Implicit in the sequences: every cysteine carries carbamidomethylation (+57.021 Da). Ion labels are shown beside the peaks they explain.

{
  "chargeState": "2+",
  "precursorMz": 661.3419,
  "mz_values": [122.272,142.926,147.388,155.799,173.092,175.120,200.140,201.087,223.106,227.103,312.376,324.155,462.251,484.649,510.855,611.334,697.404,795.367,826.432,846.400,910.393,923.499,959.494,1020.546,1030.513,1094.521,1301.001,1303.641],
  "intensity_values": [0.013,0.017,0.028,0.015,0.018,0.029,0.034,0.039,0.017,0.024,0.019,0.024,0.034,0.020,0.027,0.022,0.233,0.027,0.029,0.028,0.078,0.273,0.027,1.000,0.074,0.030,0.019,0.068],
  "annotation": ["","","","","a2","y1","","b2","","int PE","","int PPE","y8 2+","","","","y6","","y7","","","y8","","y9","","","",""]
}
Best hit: AETPPEPLTPNR [very high]
Mods: none
Calculated monoisotopic mass: 1320.6674 Da
Share of listed intensity explained: 75%
Backbone bonds with an ion: 6 of 11
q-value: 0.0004
Protein match: PAN2-PAN3 deadenylation complex catalytic subunit PAN2 (LOC113498626, A0A7E5W1W7)
Taxon: Trichoplusia ni
Order not fixed by the main ion series: A1-E2, P7-N11

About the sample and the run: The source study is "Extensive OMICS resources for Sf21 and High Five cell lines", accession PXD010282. The study covers Spodoptera frugiperda and Trichoplusia ni. The digest was prepared with trypsin. These are deconvoluted peaks, so an ion of higher charge, the precursor included, can appear at its 1+ m/z.